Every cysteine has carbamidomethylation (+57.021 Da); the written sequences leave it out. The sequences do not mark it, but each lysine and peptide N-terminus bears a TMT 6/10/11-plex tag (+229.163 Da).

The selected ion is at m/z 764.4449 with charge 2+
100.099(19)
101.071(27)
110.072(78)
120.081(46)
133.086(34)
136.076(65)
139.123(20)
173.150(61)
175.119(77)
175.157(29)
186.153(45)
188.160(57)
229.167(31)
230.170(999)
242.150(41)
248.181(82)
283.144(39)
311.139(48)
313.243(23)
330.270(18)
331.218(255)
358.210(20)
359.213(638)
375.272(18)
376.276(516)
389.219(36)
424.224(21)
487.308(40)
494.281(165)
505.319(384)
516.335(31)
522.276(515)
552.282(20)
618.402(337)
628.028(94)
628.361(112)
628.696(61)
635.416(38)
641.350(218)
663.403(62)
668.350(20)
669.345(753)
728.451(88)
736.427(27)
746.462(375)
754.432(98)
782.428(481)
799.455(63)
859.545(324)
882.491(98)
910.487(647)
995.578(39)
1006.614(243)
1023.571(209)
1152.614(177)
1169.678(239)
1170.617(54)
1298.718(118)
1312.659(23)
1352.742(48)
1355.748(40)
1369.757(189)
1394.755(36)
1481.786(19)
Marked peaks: 376.276 -> y1 +K, 505.319 -> y2 +E, 618.402 -> y3 +I, 746.462 -> y4 +Q, 859.545 -> y5 +I, 1006.614 -> y6 +F, 1169.678 -> y7 +Y, 359.213 -> b1 +E, 522.276 -> b2 +Y, 669.345 -> b3 +F, 782.428 -> b4 +I, 910.487 -> b5 +Q, 1023.571 -> b6 +I, 1152.614 -> b7 +E, 487.308 -> y2-H2O, 728.451 -> y4-H2O, 331.218 -> a1, 494.281 -> a2, 641.350 -> a3, 754.432 -> a4, 882.491 -> a5, 995.578 -> a6, 242.150 -> internal-IQ, 283.144 -> internal-YF-CO, 311.139 -> internal-YF, 389.219 -> internal-FIQ, 424.224 -> internal-YFI, 552.282 -> internal-YFIQ, 101.071 -> Imm-Q, 120.081 -> Imm-F, 136.076 -> Imm-Y, 230.170 -> cleaved tag
Leading candidate: EYFIQIEK
Certainty: firm
Modified residues: only the fixed ones
Theoretical neutral mass: 1526.8750 Da
Error: +0.1 ppm
Share of listed intensity explained: 83%
Bond coverage: 7 of 7
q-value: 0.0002
Order taken from the database: none

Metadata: Organism: Staphylococcus aureus. The protease used was trypsin. Spectrometer: Q Exactive.